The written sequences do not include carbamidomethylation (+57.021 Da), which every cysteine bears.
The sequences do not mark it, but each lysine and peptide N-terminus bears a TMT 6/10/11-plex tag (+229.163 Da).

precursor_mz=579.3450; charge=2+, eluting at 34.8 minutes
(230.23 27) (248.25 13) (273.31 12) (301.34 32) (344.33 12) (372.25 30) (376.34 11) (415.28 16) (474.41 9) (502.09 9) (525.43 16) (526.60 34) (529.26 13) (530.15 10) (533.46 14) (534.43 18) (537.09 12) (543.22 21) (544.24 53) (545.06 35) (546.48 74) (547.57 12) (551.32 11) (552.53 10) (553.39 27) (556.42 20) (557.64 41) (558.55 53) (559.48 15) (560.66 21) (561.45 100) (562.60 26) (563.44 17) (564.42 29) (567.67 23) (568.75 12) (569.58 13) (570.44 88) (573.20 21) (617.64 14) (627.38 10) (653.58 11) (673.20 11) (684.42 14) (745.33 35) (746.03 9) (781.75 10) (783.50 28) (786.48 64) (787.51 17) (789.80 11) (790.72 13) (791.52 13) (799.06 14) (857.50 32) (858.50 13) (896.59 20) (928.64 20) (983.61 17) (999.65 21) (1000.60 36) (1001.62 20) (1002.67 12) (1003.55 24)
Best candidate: AAPAGSVISR
Certainty: very high, 98%
PTMs: only the fixed ones
Monoisotopic mass: 1156.6767 Da
Matched intensity: 34%
Taxon: Homo sapiens
Measured neutral mass: 1156.675 Da
Residues the ladder does not order: P3-G5
Ion assignments: 474.41 = y4 | 561.45 = y5 +S | 786.48 = y8 +PAG | 857.50 = y9 +A | 301.34 = b1 +A | 372.25 = b2 +A | 684.42 = b6 | 783.50 = b7 +V | 896.59 = b8 +I | 983.61 = b9 +S | 273.31 = a1 | 344.33 = a2 | 570.44 = precursor-H2O²⁺ | 562.60 = y5 isotope | 787.51 = y8 isotope | 858.50 = y9 isotope

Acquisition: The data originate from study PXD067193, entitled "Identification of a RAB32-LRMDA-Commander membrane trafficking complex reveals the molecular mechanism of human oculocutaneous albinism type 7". The sample analysed here came from Homo sapiens. Sample conditions: material: GFP-trap pulldown from cultured cells; treatment: GFP-trap pull-down; method: TMT 10plex, high-pH fractionated, SPS-MS3, Proteome Discoverer result file. Protein digestion was performed with trypsin. Fragmentation was done with CID. Expect fragment mass errors of up to 0.5 m/z.